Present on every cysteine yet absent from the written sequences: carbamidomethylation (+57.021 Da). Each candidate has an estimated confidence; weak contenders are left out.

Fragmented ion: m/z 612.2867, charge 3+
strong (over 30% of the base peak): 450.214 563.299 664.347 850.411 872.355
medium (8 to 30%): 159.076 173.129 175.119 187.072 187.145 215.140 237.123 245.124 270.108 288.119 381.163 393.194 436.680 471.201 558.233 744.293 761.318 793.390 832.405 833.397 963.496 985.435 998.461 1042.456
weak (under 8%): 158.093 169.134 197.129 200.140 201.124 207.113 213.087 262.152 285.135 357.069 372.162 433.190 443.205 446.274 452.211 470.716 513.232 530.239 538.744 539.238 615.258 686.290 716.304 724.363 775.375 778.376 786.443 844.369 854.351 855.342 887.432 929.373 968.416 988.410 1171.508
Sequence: GEFHSGEQLGETLGMSR
Confidence: near certain, 99%
Modified residues: none; Measured neutral mass: 1833.838 Da; Order not shown by the fragments: G1-E2, F3-H4
Identified fragments: 158.09 (y1-NH3), 159.08 (a2), 175.12 (y1), 187.07 (b2), 187.15 (internal-TL-CO), 197.13 (internal-TL-H2O), 215.14 (internal-TL), 245.12 (y2-NH3), 262.15 (y2), 270.11 (internal-GET-H2O), 285.14 (internal-FH), 288.12 (internal-GET), 393.19 (y3), 433.19 (y4-NH3), 436.68 (b8++), 443.21 (a4), 450.21 (y4), 471.20 (b4), 530.24 (a5), 558.23 (b5), 563.30 (y5), 615.26 (b6), 664.35 (y6), 716.30 (a7), 744.29 (b7), 775.38 (y7-H2O), 793.39 (y7), 832.41 (y8-H2O), 850.41 (y8), 854.35 (b8-H2O), 872.36 (b8), 963.50 (y9), 968.42 (b9-NH3), 985.44 (b9), 1042.46 (b10), 1171.51 (b11)

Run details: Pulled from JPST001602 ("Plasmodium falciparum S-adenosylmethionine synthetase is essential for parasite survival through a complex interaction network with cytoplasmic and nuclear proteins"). Experimental condition: organism: Plasmodium falciparum; strain: NF54; extract: streptavidin pull-down of biotinylated proteins; method: nanoLC-MS/MS Orbitrap Exploris 480 DDA positive mode. Proteins were digested with trypsin. Fragment ions were generated by HCD.